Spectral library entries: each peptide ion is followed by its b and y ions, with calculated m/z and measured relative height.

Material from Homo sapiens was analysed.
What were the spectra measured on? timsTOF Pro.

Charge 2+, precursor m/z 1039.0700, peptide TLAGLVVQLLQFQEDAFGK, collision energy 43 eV
286.176=33 b3
343.198=51 b4
351.203=28 y3
422.240=51 y4
456.282=49 b5
537.267=27 y5
555.350=32 b6
654.419=47 b7
666.309=41 y6
782.477=42 b8
794.368=25 y7
895.561=38 b9
941.436=12 y8
1008.645=30 b10
1069.495=100 y9
1136.704=37 b11
1182.579=82 y10
1283.772=36 b12
1295.663=25 y11
1423.722=32 y12
1522.790=16 y13
1540.873=26 b14

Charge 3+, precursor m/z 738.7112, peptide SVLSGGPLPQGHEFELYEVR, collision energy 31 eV
300.192=34 b3
387.224=46 b4
598.320=100 b7
679.377=29 y5
752.365=67 y12^2
768.378=51 b15^2
885.944=66 y15^2
914.455=78 y16^2
936.515=18 b10
957.971=91 y17^2
1014.513=63 y18^2
1064.047=89 y19^2
1084.531=51 y8

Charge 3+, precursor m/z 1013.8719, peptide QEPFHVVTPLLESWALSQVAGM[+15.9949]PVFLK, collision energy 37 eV
258.108=41 b2
407.265=50 y3
502.230=68 b4
574.809=97 b10^2
596.823=68 y11^2
603.386=86 y5
631.351=40 b11^2
639.289=44 b5
653.365=45 y12^2
695.872=28 b12^2
738.357=32 b6
739.388=25 b13^2
750.422=44 y6
807.443=75 y7
825.440=44 y15^2
837.425=31 b7
867.946=100 b15^2
878.480=51 y8
924.488=48 b16^2
938.473=55 b8
968.004=62 b17^2
977.549=63 y9
1032.033=65 b18^2
1081.568=46 b19^2
1105.607=34 y10
1117.086=40 b20^2
1145.597=48 b21^2
1148.610=23 b10
1192.639=47 y11
1219.115=51 b22^2
1305.724=50 y12
1317.175=21 b24^2

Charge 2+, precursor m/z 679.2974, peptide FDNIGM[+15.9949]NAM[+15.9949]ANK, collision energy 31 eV
261.156=71 y2
332.193=38 y3
377.146=93 b3
479.228=56 y4
490.230=67 b4
547.251=76 b5
550.265=55 y5
664.308=100 y6
811.344=21 y7
868.365=91 y8
879.367=47 b8
981.449=65 y9
1026.402=27 b9
1095.492=28 y10

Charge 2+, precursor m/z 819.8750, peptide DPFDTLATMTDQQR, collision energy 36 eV
360.155=40 b3
475.182=48 b4
546.263=68 y4
576.230=78 b5
647.311=61 y5
689.314=71 b6
760.351=57 b7
778.351=43 y6
861.399=100 b8
879.399=48 y7
950.436=44 y8
1063.520=32 y9
1164.568=46 y10

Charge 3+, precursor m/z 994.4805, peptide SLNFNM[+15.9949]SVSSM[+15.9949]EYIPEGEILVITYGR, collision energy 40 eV
315.166=100 b3
395.204=19 y3
496.251=56 y4
576.278=26 b5
609.336=61 y5
673.869=34 y12^2
708.404=37 y6
723.313=29 b6
810.345=23 b7
821.488=25 y7
909.413=55 b8
934.572=42 y8
993.498=34 y17^2
996.445=44 b9
1120.636=18 y10
1249.679=6 y11
1346.731=30 y12

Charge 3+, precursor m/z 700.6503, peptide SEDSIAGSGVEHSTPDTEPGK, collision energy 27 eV
419.141=35 b4
532.225=55 b5
534.751=34 y10^2
585.257=63 b12^2
603.262=24 b6
660.284=29 b7
677.318=41 y13^2
743.357=9 y7
749.344=50 y15^2
784.863=50 y16^2
785.337=39 b16^2
841.405=100 y17^2
884.921=45 y18^2
942.435=64 y19^2